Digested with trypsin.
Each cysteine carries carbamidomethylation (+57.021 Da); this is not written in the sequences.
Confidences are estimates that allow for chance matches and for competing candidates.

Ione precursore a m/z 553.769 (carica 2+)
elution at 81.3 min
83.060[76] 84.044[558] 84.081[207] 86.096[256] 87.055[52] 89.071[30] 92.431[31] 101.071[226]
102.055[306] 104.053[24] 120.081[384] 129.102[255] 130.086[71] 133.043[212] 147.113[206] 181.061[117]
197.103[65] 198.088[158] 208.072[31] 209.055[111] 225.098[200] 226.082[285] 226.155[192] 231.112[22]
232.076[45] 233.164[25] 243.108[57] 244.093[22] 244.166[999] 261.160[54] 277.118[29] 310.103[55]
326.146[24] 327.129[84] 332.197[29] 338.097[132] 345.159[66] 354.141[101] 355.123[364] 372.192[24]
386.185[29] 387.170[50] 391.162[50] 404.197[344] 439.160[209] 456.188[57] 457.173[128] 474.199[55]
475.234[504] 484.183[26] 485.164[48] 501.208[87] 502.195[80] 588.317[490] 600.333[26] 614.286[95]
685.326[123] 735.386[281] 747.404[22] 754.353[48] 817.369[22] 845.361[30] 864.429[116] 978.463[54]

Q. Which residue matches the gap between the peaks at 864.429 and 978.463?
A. Gap: 114.034 | Match: asparagine (N) | Residue mass: 114.043

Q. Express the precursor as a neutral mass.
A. Neutral mass: 1105.523 Da; formula: (m/z − 1.00728) × 2.

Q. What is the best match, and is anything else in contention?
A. QNEFLACPK
Estimated probability: 99%

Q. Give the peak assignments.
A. 84.04 -> Imm-E-H2O; 84.08 -> Imm-K-NH3; 86.10 -> Imm-L/I; 87.06 -> Imm-N; 101.07 -> a1; 102.06 -> Imm-E; 120.08 -> Imm-F; 129.10 -> y1-H2O; 130.09 -> y1-NH3; 133.04 -> Imm-C(cam); 147.11 -> y1; 225.10 -> b2-H2O; 226.08 -> b2-NH3; 226.16 -> y2-H2O; 232.08 -> AC internal; 233.16 -> FL-CO internal; 243.11 -> b2; 244.09 -> NE internal; 244.17 -> y2; 261.16 -> FL internal; 277.12 -> EF internal; 332.20 -> FLA internal; 345.16 -> LAC internal; 354.14 -> b3-H2O; 355.12 -> b3-NH3; 386.19 -> y3-H2O; 387.17 -> y3-NH3; 391.16 -> NEF internal; 404.20 -> y3; 475.23 -> y4; 501.21 -> b4-H2O; 502.20 -> b4-NH3; 588.32 -> y5; 685.33 -> b6-H2O; 735.39 -> y6; 845.36 -> b7-H2O; 864.43 -> y7; 978.46 -> y8

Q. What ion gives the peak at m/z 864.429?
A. The ion y7 accounts for m/z 864.429: the last 7 residues (EFLACPK), charge 1+.

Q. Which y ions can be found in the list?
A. y1, y2, y3, y4, y5, y6, y7 and y8.

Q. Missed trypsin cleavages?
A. None were missed.